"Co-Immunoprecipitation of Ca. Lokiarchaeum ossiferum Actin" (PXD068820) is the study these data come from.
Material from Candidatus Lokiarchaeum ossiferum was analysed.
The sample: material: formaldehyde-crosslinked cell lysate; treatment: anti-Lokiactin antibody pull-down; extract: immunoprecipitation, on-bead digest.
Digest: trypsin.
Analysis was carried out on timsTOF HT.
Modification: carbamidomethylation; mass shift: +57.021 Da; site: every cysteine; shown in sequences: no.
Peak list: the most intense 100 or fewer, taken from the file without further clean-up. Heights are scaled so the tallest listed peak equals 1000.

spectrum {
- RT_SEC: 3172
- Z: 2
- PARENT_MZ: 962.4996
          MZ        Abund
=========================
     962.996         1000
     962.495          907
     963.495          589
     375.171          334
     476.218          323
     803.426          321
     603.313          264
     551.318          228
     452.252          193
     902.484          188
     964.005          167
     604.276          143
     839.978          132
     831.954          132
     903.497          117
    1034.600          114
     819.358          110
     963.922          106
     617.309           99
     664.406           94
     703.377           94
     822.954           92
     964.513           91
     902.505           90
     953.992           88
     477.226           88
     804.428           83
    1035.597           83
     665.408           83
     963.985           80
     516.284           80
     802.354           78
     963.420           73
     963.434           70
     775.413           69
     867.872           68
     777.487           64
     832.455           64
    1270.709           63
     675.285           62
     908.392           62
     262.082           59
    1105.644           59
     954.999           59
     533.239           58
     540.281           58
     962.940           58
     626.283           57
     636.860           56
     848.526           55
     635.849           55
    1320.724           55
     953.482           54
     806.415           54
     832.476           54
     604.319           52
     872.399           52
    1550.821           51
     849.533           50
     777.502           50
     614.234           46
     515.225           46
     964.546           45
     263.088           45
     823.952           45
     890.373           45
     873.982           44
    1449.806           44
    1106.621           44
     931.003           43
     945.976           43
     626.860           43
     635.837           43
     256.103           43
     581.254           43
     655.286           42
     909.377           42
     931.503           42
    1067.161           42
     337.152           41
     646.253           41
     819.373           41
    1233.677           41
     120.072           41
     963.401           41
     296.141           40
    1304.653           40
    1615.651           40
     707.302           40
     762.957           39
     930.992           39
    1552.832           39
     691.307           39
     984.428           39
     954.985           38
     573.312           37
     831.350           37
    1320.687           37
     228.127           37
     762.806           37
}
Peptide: NM(+15.99)ITGASQADAAILVFSAK - secure
Modifications: oxidation on M2
Formula: C83H138N22O28S
Calculated monoisotopic mass: 1922.9772 Da
Precursor error: +3.9 ppm
Matched intensity: 49%
Bonds covered: 13 of 18
Protein match: Elongation factor 1-alpha (tuf, A0ABY6HQ50)
Order not shown by the fragments: N1-M2, D10-A11, F16-K19
Assigned peaks:
  452.25 y4
  551.32 y5
  664.41 y6
  777.49 y7
  848.53 y8
  1034.60 y10
  1105.64 y11
  1233.68 y12
  1320.72 y13
  775.41 y16 2+
  831.95 y17 2+
  262.08 b2
  375.17 b3
  476.22 b4
  533.24 b5
  604.28 b6
  691.31 b7
  819.37 b8
  822.95 y17-H2O 2+
  515.23 b5-H2O
  540.28 b6-CH4SO
  802.35 b8-NH3
  872.40 b9-H2O
  953.48 prec-H2O 2+
  953.99 prec-NH3 2+
  962.50 prec 2+
  477.23 b4 13C
  665.41 y6 13C
  832.46 y17 2+ 13C
  849.53 y8 13C
  963.00 prec 2+ 13C
  1035.60 y10 13C